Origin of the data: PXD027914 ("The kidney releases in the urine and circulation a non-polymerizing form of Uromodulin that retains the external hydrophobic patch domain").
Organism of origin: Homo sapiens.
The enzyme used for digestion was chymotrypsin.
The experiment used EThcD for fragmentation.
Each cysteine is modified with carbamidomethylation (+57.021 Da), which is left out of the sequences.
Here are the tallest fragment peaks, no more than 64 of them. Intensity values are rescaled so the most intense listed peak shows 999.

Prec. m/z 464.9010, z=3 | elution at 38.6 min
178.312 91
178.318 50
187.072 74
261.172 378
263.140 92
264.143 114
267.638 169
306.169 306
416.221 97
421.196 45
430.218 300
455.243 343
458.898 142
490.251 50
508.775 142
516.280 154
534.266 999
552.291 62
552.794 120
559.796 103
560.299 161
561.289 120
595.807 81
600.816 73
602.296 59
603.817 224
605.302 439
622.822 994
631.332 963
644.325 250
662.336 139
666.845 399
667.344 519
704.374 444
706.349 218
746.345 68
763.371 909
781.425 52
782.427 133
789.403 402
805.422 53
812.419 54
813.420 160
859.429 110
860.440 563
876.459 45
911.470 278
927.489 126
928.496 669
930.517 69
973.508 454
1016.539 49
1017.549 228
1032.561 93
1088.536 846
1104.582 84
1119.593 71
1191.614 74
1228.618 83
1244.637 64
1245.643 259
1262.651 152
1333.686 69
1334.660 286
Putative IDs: {"DASSRATGIPDRF": "99%"}
Modified residues: none
Monoisotopic mass: 1391.6793 Da
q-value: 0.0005
Protein match: Immunoglobulin kappa variable 3D-20 (IGKV3D-20, A0A0C4DH25)
Location: 71-83
Species: Homo sapiens
Observed mass: 1391.681 Da
Order not fixed by the main ion series: D1-A2
Peak annotations:
| m/z | ion |
|---|---|
| 534.266 | y4 |
| 267.638 | y4^2+ |
| 704.374 | y6 |
| 805.422 | y7 |
| 876.459 | y8 |
| 1032.561 | y9 |
| 1119.593 | y10 |
| 560.299 | y10^2+ |
| 603.817 | y11^2+ |
| 306.169 | z2 |
| 421.196 | z3 |
| 631.332 | z5 |
| 789.403 | z7 |
| 860.440 | z8 |
| 1016.539 | z9 |
| 508.775 | z9^2+ |
| 552.291 | z10^2+ |
| 595.807 | z11^2+ |
| 187.072 | b2 |
| 746.345 | b8 |
| 859.429 | b9 |
| 430.218 | b9^2+ |
| 605.302 | c6 |
| 706.349 | c7 |
| 763.371 | c8 |
| 973.508 | c10 |
| 1088.536 | c11 |
| 1244.637 | c12 |
| 622.822 | c12^2+ |
| 1017.549 | z9+1 |
| 1104.582 | z10+1 |
| 1191.614 | z11+1 |
| 1262.651 | z12+1 |
| 458.898 | p-18^3+ |